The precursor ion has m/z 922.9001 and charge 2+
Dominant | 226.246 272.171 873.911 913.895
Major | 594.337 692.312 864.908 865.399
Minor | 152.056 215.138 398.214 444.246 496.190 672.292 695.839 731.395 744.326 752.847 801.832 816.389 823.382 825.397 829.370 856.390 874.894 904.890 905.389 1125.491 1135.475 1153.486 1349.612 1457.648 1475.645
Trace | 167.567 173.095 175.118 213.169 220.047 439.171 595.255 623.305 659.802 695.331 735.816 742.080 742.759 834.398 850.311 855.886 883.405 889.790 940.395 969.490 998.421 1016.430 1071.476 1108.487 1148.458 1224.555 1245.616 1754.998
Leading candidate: EIDGSGSQNQHPVGS[+79.9663]PR (confident, 99%)
Theoretical neutral mass: 1843.7850 Da
Mass error: +0.3 ppm
Share of listed intensity explained: 62%
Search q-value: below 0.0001
Observed mass: 1843.786 Da
Interpreted peaks: 175.118 = y1, 215.138 = a2, 272.171 = y2, 398.214 = y4-H3PO4, 439.171 = y3, 496.190 = y4, 594.337 = y6-H3PO4, 595.255 = y5, 623.305 = y12-H3PO4 2+, 672.292 = y12 2+, 692.312 = y6, 695.331 = y14-H3PO4 2+, 695.839 = y14-H3PO4 2+ M+1, 731.395 = y7-H3PO4, 735.816 = y14-NH3 2+, 744.326 = y14 2+, 752.847 = y15-H3PO4 2+, 801.832 = y15 2+, 829.370 = y7, 873.911 = precursor-H3PO4 2+, 913.895 = precursor-H2O 2+, 940.395 = y8-NH3, 998.421 = b10-H2O, 1016.430 = b10, 1071.476 = y9, 1125.491 = a11, 1135.475 = b11-H2O, 1153.486 = b11, 1245.616 = y12-H3PO4, 1349.612 = b13, 1475.645 = b15-H3PO4

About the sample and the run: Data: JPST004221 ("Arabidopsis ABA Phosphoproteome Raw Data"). Sample organism: Arabidopsis thaliana. Sample details: strain: Col-0; genotype: wild type; material: root; treatment: abscisic acid (ABA); dose: 50 µM; time: 0 min; extract: phosphopeptide enrichment (HAMMOC). Protease: trypsin. MS instrument: Q Exactive | fragmentation: HCD.